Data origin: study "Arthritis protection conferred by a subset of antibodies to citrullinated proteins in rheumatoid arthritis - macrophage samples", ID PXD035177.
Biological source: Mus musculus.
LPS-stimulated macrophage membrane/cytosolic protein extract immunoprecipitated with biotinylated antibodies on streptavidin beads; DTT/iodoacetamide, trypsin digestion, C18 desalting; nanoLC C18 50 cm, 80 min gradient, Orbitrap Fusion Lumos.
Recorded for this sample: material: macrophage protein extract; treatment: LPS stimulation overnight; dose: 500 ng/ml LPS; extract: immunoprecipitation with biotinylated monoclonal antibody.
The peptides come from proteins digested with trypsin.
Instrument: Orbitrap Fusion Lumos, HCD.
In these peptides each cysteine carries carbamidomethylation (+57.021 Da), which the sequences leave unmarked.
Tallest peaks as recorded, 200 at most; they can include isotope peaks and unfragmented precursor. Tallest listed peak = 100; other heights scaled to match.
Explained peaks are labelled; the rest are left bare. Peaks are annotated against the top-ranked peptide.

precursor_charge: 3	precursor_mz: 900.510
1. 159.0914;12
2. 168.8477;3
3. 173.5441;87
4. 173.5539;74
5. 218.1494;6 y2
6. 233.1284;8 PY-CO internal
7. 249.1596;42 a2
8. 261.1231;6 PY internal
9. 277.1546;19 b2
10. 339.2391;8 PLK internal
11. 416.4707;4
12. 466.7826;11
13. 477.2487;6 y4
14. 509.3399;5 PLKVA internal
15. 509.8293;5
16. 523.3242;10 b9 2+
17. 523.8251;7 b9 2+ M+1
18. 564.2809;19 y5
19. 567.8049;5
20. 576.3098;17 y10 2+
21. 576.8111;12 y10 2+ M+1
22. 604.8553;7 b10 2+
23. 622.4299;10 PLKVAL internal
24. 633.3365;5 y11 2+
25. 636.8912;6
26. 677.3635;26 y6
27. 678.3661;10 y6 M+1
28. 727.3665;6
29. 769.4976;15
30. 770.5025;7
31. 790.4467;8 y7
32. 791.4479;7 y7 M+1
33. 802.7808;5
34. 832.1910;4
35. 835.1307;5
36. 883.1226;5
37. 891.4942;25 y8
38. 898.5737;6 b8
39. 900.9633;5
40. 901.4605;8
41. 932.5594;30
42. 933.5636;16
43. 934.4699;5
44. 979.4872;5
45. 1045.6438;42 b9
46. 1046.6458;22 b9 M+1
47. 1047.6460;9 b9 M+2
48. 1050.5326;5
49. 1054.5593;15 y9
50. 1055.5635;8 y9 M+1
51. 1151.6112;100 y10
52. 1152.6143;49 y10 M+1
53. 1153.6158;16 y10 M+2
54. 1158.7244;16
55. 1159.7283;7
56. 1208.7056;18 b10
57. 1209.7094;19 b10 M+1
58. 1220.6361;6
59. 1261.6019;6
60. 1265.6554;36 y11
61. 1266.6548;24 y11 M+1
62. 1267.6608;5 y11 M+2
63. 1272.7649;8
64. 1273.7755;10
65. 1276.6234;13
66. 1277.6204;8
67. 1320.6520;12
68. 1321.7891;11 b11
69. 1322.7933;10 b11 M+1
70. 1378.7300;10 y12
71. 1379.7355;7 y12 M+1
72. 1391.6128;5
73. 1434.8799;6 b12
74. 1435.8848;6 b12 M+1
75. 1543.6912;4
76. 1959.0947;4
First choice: YIPLKVALFYLLNPYTILSCVAK (confident)
Calculated monoisotopic mass: 2698.5172 Da; From protein: Phosphatidylinositol glycan anchor biosynthesis, class U (Pigu, Q3TAA8); Position in protein: 135-157; Neutral mass: 2698.508 Da